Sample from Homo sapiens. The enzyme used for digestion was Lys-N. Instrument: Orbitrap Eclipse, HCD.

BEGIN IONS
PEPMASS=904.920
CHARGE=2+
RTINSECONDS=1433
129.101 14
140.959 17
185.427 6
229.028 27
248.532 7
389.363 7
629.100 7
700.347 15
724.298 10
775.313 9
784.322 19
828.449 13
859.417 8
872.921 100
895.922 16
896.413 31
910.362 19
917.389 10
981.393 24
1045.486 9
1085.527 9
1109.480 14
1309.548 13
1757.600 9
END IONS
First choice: KLEEAEKAADESERGM[+15.9949]
How sure: 0.90
Calculated mass: 1807.8258 Da; Explained intensity: 76%; Cleavages seen: 6 of 15; Precursor neutral mass: 1807.825 Da; Residues the ladder does not order: K1-L2, A5-E6, A9-D10, E11-M16
Annotated peaks: 700.347 (b6); 724.298 (y6); 775.313 (y14-H2O^2+); 784.322 (y14^2+); 828.449 (b7); 872.921 (parent-CH4SO^2+); 895.922 (parent-H2O^2+); 896.413 (parent-NH3^2+); 910.362 (y8); 917.389 (y9-CH4SO); 981.393 (y9); 1045.486 (y10-CH4SO); 1085.527 (b10); 1109.480 (y10); 1309.548 (y12)